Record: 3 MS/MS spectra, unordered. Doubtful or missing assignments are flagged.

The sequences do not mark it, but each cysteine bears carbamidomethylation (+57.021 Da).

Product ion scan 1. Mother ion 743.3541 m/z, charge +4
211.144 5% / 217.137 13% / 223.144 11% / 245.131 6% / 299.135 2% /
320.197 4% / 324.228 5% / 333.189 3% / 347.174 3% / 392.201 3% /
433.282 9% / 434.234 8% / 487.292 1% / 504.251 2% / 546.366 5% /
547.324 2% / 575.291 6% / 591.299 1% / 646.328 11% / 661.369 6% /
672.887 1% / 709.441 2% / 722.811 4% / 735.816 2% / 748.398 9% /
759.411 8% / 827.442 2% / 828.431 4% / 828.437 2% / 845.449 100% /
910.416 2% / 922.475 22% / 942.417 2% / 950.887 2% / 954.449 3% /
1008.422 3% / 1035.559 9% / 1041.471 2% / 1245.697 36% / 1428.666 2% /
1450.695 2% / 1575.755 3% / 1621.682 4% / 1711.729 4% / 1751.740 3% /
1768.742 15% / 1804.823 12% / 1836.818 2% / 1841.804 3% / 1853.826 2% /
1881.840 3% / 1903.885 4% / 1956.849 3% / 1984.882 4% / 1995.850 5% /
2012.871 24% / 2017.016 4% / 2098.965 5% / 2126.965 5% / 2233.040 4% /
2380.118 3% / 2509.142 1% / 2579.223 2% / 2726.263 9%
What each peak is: -
Leading candidate: unassigned

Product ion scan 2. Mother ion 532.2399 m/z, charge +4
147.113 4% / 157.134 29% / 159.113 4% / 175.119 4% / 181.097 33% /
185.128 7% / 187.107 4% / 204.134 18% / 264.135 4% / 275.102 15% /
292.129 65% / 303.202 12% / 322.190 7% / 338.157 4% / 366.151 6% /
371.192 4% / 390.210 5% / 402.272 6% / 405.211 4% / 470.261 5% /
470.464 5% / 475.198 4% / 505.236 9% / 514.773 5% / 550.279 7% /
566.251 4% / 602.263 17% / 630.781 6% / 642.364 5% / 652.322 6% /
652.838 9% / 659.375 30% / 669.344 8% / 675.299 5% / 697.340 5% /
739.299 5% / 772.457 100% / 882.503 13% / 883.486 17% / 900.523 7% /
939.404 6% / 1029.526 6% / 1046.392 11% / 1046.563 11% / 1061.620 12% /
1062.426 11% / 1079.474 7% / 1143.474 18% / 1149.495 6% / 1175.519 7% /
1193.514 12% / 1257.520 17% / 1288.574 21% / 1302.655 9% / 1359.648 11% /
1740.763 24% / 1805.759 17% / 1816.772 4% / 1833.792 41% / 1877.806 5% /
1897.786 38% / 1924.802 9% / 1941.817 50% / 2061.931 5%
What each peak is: -
Leading candidate: not identified

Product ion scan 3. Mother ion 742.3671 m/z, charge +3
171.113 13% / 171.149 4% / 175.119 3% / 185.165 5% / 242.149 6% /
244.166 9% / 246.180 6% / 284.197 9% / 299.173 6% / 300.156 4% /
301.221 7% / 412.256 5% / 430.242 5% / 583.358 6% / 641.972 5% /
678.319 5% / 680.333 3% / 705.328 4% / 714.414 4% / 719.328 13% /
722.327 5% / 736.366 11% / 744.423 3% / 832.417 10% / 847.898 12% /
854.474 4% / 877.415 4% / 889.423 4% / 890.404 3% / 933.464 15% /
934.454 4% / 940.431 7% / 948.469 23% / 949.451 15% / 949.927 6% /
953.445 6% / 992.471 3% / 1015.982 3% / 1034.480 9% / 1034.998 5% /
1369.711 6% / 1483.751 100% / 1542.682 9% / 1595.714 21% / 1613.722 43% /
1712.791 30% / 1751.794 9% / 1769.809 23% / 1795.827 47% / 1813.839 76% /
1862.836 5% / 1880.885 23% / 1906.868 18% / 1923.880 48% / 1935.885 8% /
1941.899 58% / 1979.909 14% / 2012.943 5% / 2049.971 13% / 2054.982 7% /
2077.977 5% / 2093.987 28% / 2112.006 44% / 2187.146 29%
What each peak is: 246.180 y2, 583.358 y5, 854.474 y7, 722.327 y12^2, 1542.682 y13, 1613.722 y14, 1712.791 y15, 1813.839 y16, 1941.899 y17, 2054.982 y18, 2112.006 y19, 171.113 b2, 284.197 b3, 412.256 b4, 1979.909 b18, 1595.714 y14-H2O, 847.898 y15-H2O^2, 1795.827 y16-H2O, 1923.880 y17-H2O, 2093.987 y19-H2O, 736.366 precursor-H2O^3, 242.149 int(IQ), 299.173 int(GIQ)
Leading candidate: LGIQTVAVYSDADRDSLHVK with a potassium ion in place of a proton (+37.956 Da) (unlocalised)
Reliability: fairly confident

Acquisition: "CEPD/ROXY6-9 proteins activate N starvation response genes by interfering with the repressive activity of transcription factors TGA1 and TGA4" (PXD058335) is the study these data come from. Biological source: Arabidopsis thaliana. Roots labeled with 150 µM biotin for 1 h; streptavidin bead enrichment of biotinylated proteins, SDS-PAGE in-gel trypsin digest, C18 StageTip cleanup; nanoLC-MS/MS on Q Exactive HF, DDA top10 HCD. Digested with trypsin. Instrument = Q Exactive HF. The software merged each recognised isotope cluster into one peak at charge 1.